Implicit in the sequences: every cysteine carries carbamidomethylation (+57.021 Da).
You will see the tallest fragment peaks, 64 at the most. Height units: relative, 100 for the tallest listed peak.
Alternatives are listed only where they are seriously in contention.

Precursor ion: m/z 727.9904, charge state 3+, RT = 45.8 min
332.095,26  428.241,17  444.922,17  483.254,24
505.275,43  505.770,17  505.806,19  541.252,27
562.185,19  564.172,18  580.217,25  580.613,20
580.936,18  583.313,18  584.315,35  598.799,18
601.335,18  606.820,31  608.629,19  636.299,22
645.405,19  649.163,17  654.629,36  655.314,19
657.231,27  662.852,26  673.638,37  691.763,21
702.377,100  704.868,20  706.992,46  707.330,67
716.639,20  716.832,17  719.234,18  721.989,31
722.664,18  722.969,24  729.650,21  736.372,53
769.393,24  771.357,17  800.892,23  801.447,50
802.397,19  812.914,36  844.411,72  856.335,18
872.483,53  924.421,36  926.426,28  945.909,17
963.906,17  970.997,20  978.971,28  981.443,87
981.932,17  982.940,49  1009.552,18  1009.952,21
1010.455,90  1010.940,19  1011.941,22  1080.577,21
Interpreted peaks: 505.275: y9^2+, 584.315: y5-NH3, 601.335: y5, 654.629: y18^3+, 662.852: y12^2+, 673.638: y19^3+, 702.377: y6, 721.989: precursor-H2O^3+, 736.372: y13^2+, 800.892: y14^2+, 801.447: y7, 844.411: y15^2+, 872.483: y8, 924.421: y16^2+, 981.443: y18^2+, 1009.552: y9, 1009.952: y19^2+, 1080.577: y10
Candidates, best first:
1) YGGGCSEM[Oxidation]LMAHAVTQLANR, 0.75
2) YGGGCSEMLM[Oxidation]AHAVTQLANR, 0.25
Measured neutral mass: 2180.949 Da

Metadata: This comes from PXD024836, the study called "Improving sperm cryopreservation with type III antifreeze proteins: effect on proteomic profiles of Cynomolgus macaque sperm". Sample details: organism: Macaca fascicularis; material: sperm. For digestion, trypsin was used. The spectra were recorded on timsTOF Pro.